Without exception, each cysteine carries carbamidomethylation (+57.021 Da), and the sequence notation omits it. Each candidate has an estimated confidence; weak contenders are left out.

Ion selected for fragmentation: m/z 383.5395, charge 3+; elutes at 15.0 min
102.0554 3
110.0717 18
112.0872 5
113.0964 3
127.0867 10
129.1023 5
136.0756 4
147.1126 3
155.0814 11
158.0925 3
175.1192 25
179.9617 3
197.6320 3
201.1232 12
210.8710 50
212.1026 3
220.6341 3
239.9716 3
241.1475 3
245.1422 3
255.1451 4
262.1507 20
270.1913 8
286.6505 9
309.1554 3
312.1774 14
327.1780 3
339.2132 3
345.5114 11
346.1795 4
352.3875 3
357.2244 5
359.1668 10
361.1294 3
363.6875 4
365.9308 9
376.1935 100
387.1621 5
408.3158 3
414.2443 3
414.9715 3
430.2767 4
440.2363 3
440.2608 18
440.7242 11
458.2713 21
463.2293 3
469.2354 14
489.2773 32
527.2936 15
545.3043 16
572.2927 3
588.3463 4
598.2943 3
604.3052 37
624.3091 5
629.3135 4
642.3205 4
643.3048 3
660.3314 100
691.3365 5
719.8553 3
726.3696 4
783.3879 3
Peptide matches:
1. RLSTSDINSR, 99%
Formula: C45H81N17O18
Monoisotopic mass: 1147.5945 Da
Cleavages seen: 8 of 9
Protein: Zinc finger protein 280A (ZNF280A, P59817)
Position in protein: 167-176
Protein's organism: Homo sapiens
Precursor neutral mass: 1147.597 Da
Order not fixed by the main ion series: R1-L2
Fragment assignments: 175.1192 y1, 262.1507 y2, 376.1935 y3, 489.2773 y4, 245.1422 y4 2+, 604.3052 y5, 691.3365 y6, 270.1913 b2, 357.2244 b3, 458.2713 b4, 545.3043 b5, 660.3314 b6, 158.0925 y1-NH3, 359.1668 y3-NH3, 127.0867 b2-NH3 2+, 339.2132 b3-H2O, 440.2608 b4-H2O, 220.6341 b4-H2O 2+, 527.2936 b5-H2O, 642.3205 b6-H2O, 643.3048 b6-NH3, 430.2767 a4, 201.1232 internal LS, 112.0872 imm(R-NH3)

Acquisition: This one is from Homo sapiens. Sample details: strain: U2OS; material: cells; method: Q Exactive HF. The peptides result from digestion with trypsin. The experiment used HCD for fragmentation.